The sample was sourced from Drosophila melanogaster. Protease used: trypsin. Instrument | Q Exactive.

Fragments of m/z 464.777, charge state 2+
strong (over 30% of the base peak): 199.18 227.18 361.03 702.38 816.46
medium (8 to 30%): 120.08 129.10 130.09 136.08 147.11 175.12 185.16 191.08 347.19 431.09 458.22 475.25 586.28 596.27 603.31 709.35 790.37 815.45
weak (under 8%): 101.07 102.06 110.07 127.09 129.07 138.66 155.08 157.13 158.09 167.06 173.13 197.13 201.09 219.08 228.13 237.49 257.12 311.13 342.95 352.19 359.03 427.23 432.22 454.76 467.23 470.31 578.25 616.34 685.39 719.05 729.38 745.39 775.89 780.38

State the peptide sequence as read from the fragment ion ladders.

The precursor sits at m/z 464.777 with charge 2+, so the neutral mass is 927.539 Da.

The y series is read from the C-terminus and starts from water plus a proton (19.018):
y1 147.11: +128.09 = K
y3 347.19: +200.08 = possibly A + E (order not shown)
y4 475.25: +128.06 = Q
y5 603.31: +128.06 = Q
y6 702.38: +99.07 = V
y7 815.45: +113.07 = L/I
Whole peptide (MH+) minus the last y ion: 113.10 = L/I

Putting the steps together: LLVQQ<200.08>K. This is not a full sequence. L is written for L/I.

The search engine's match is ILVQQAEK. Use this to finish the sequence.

Gap 200.08 -> AE (200.080)
Total: 927.539 Da calculated, 927.539 Da from the precursor.

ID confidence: 0.99
Fragment ions:
m/z 147.11: y1
m/z 347.19: y3
m/z 475.25: y4
m/z 603.31: y5
m/z 702.38: y6
m/z 815.45: y7
m/z 227.18: b2
m/z 129.10: y1-H2O
m/z 130.09: y1-NH3
m/z 458.22: y4-NH3
m/z 586.28: y5-NH3
m/z 199.18: a2
m/z 201.09: int(AE)
m/z 228.13: int(VQ)
m/z 257.12: int(QQ)
m/z 427.23: int(VQQA)
m/z 101.07: Q immonium
m/z 102.06: E immonium